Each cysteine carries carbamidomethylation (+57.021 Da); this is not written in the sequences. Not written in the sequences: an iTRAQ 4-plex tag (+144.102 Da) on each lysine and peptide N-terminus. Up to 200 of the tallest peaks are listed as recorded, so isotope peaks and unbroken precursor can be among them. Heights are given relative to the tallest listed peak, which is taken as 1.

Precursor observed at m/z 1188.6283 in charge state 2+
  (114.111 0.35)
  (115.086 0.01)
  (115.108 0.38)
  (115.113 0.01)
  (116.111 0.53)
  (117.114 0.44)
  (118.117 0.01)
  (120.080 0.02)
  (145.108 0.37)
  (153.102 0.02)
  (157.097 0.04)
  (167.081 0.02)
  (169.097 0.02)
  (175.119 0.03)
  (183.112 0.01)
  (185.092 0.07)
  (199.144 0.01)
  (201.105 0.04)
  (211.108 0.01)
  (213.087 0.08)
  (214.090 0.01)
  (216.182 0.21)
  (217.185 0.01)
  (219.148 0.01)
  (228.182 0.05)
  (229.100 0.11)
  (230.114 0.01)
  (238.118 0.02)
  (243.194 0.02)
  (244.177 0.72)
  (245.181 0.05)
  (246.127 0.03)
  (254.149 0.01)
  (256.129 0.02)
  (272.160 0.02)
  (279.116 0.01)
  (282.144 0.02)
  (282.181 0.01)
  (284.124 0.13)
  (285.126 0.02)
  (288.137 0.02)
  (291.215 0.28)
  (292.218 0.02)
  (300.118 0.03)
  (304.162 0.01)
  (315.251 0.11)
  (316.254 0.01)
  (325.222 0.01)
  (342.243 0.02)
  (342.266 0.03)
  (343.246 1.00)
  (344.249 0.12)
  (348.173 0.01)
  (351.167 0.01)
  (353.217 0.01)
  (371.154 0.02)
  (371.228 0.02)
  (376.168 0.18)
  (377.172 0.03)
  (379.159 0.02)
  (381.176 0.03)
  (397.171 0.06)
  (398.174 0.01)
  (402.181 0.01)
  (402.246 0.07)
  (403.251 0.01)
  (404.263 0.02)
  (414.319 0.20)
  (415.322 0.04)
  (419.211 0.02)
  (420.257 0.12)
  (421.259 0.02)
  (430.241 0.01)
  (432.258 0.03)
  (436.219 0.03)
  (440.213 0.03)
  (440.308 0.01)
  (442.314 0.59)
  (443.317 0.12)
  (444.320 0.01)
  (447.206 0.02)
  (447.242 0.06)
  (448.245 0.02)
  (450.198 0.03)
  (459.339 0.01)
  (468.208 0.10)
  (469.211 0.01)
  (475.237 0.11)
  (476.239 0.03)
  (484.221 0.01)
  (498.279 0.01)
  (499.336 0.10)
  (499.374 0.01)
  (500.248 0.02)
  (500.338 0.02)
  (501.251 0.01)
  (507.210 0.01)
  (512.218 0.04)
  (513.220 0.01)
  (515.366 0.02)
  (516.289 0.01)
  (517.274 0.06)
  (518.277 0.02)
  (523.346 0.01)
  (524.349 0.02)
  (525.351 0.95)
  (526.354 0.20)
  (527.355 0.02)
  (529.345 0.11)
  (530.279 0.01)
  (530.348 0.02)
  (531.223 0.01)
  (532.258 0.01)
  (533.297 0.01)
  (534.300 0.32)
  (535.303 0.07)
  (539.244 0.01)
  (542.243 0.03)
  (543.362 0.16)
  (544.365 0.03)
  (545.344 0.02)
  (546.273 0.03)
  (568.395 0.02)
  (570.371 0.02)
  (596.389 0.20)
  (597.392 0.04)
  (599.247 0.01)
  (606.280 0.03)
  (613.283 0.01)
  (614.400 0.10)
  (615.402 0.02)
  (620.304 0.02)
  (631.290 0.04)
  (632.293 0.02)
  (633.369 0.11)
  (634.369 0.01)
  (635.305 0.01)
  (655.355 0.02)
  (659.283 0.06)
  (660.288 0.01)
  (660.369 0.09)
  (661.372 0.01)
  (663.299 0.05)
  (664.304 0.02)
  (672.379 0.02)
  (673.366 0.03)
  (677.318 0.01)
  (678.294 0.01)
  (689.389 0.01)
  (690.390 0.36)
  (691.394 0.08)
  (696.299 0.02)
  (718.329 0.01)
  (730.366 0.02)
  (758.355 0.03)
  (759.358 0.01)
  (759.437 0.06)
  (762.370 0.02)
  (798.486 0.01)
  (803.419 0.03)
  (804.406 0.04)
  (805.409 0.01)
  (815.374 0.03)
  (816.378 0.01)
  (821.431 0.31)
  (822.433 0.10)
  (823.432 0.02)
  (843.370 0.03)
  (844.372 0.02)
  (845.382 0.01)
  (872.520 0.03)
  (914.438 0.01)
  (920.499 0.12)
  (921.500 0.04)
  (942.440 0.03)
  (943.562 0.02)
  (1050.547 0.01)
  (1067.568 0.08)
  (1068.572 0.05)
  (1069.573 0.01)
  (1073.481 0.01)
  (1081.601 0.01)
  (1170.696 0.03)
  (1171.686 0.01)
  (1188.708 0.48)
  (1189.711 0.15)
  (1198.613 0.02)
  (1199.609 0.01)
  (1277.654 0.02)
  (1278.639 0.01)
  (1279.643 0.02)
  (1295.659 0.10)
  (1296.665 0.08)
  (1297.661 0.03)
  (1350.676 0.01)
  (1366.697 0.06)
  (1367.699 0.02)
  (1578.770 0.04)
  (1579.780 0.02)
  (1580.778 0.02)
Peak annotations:
| m/z | ion |
|---|---|
| 114.111 | reporter |
| 115.108 | reporter |
| 115.113 | reporter |
| 116.111 | reporter |
| 117.114 | reporter |
| 118.117 | reporter 13C |
| 120.080 | imm(F) |
| 145.108 | tag ion |
| 157.097 | int(GV) |
| 167.081 | int(PS-H2O) |
| 169.097 | int(AP) |
| 185.092 | int(PS) |
| 199.144 | int(VV) |
| 201.105 | int(PM-CO) |
| 213.087 | int(PD) |
| 214.090 | int(PD) 13C |
| 216.182 | a1 |
| 217.185 | a1 13C |
| 229.100 | int(PM) |
| 238.118 | int(APS-H2O) |
| 244.177 | b1 |
| 245.181 | b1 13C |
| 254.149 | int(VTA-H2O) |
| 256.129 | int(APS) |
| 272.160 | int(VTA) |
| 279.116 | int(MF) |
| 282.144 | int(PSP) |
| 284.124 | int(PDA) |
| 285.126 | int(PDA) 13C |
| 288.137 | int(VMG) |
| 291.215 | y1 |
| 292.218 | y1 13C |
| 300.118 | int(SPD) |
| 315.251 | a2 |
| 316.254 | a2 13C |
| 343.246 | b2 |
| 344.249 | b2 13C |
| 371.154 | int(SPDA) |
| 371.228 | int(VVTA) |
| 376.168 | int(PMF) |
| 377.172 | int(PMF) 13C |
| 381.176 | int(PDAP) |
| 397.171 | int(PSPD) |
| 398.174 | int(PSPD) 13C |
| 402.181 | int(MGVN) |
| 402.246 | y2-H2O |
| 403.251 | y2-H2O 13C |
| 414.319 | a3 |
| 415.322 | a3 13C |
| 420.257 | y2 |
| 421.259 | y2 13C |
| 442.314 | b3 |
| 443.317 | b3 13C |
| 444.320 | b3 13C2 |
| 447.206 | int(APMF) |
| 468.208 | int(PSPDA) |
| 469.211 | int(PSPDA) 13C |
| 475.237 | int(PMFV) |
| 476.239 | int(PMFV) 13C |
| 512.218 | int(PDAPM) |
| 513.220 | int(PDAPM) 13C |
| 515.366 | a4 |
| 516.289 | y3-H2O |
| 517.274 | y3-NH3 |
| 518.277 | y3-NH3 13C |
| 525.351 | b4-H2O |
| 526.354 | b4-H2O 13C |
| 527.355 | b4-H2O 13C2 |
| 534.300 | y3 |
| 535.303 | y3 13C |
| 543.362 | b4 |
| 544.365 | b4 13C |
| 596.389 | b5-H2O |
| 597.392 | b5-H2O 13C |
| 606.280 | int(PMFVM) |
| 614.400 | b5 |
| 615.402 | b5 13C |
| 633.369 | y4 |
| 634.369 | y4 13C |
| 659.283 | int(PDAPMF) |
| 660.288 | int(PDAPMF) 13C |
| 663.299 | int(PMFVMG) |
| 664.304 | int(PMFVMG) 13C |
| 672.379 | y5-H2O |
| 673.366 | y5-NH3 |
| 690.390 | y5 |
| 691.394 | y5 13C |
| 798.486 | b7 |
| 803.419 | y6-H2O |
| 804.406 | y6-NH3 |
| 805.409 | y6-NH3 13C |
| 821.431 | y6 |
| 822.433 | y6 13C |
| 823.432 | y6 13C2 |
| 920.499 | y7 |
| 921.500 | y7 13C |
| 1050.547 | y8-NH3 |
| 1067.568 | y8 |
| 1068.572 | y8 13C |
| 1069.573 | y8 13C2 |
| 1081.601 | b10 |
| 1198.613 | y9 |
| 1199.609 | y9 13C |
| 1277.654 | y10-H2O |
| 1278.639 | y10-NH3 |
| 1279.643 | y10-NH3 13C |
| 1295.659 | y10 |
| 1296.665 | y10 13C |
| 1297.661 | y10 13C2 |
| 1366.697 | y11 |
| 1367.699 | y11 13C |
| 1578.770 | y13 |
| 1579.780 | y13 13C |
| 1580.778 | y13 13C2 |
Likeliest peptide: VVVTAPSPDAPMFVMGVNEK, secure
Modifications: only the fixed ones | Elemental formula: C101[13C]6H174N24[15N]2O30S2 | Mass error: -2.2 ppm | Matched intensity: 82% | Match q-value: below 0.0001 | Protein: Glyceraldehyde-3-phosphate dehydrogenase, testis-specific (Gapdhs, Q64467) | Organism: Mus musculus | Precursor neutral mass: 2375.242 Da | Residues the ladder does not order: P6-S7, P8-D9

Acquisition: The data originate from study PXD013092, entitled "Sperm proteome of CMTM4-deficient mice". Species of origin: Mus musculus. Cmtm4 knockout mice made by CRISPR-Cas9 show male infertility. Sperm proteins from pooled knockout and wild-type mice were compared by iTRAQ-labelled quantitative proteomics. Experimental condition: material: sperm; itraq mix: Cmtm4 knockout and wild type. Digest: trypsin. Measured on Q Exactive.